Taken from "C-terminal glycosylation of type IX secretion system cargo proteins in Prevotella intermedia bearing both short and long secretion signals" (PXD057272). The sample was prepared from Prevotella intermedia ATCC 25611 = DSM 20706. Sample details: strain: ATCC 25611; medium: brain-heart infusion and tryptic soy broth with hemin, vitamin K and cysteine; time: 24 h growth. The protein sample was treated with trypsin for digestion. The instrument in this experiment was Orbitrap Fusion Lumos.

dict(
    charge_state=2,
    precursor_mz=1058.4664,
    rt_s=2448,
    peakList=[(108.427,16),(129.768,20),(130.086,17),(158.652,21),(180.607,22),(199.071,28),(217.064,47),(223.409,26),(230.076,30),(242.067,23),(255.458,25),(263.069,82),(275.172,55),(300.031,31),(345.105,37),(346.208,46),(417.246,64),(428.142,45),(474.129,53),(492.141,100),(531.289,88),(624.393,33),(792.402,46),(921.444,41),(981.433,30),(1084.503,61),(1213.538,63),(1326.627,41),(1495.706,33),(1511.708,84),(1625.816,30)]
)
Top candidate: M[Oxidation]DGGDIGQLEYENFNAAGAK, probability 99%
Elemental formula: C89H134N24O34S; Error: -1.5 ppm; Bonds covered: 12 of 19; Protein's organism: Prevotella intermedia; Observed mass: 2114.918 Da
Explained peaks:
mz,ion
130.09,y1-NH3
199.07,b2-CH4SO
230.08,internal DGG
263.07,b2
275.17,y3
345.11,internal DGGD
346.21,y4
417.25,y5
428.14,b5-CH4SO
474.13,b5-H2O
492.14,b5
531.29,y6
792.40,y8
921.44,y9
1084.50,y10
1213.54,y11
1326.63,y12
1511.71,y14